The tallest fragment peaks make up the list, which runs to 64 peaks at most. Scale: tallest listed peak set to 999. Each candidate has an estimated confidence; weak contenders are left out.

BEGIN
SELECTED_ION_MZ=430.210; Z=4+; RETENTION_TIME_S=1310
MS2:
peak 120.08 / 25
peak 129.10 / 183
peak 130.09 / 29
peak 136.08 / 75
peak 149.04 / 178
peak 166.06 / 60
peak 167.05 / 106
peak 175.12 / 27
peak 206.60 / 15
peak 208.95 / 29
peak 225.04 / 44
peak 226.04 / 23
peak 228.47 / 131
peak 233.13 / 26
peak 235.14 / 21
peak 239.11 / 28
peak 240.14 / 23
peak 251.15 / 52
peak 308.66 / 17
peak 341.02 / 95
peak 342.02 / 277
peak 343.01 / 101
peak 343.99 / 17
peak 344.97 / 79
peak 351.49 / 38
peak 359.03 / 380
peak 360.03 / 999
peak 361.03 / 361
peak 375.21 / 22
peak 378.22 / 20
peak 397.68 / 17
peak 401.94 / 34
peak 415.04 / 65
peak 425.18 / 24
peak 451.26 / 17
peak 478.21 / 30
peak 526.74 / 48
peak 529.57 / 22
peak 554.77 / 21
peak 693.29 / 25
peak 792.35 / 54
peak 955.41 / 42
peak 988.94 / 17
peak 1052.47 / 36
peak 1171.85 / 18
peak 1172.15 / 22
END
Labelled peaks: 136.08 -> imm(Y), 175.12 -> y(1), 251.15 -> b(2), 351.49 -> y(9)+++, 401.94 -> y(14)++++, 478.21 -> y(8)++, 526.74 -> y(9)++, 554.77 -> b(10)-H2O++, 792.35 -> y(7), 955.41 -> y(8), 1052.47 -> y(9)
ID: IHTGEKPYPCKECGR
Estimated confidence: 0.90
Next best: none
Mods: none | Molecular formula: C73H116N22O22S2 | Explained intensity: 12% | Bond coverage: 6 of 14 | From protein: DNA-binding protein REPIN1 (REPIN1, Q9BWE0) | Location: 285-299 | Taxon: Homo sapiens | Precursor neutral mass: 1716.811 Da | Order not shown by the fragments: T3-K6, P9-G14

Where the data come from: Taxon: Homo sapiens. Recorded for this sample: strain: HEK-293T; material: nuclear extract; extract: mNeonGreen-Trap immunoprecipitation. enzyme=trypsin. Precursors were fragmented using HCD; instrument: Orbitrap Exploris 480.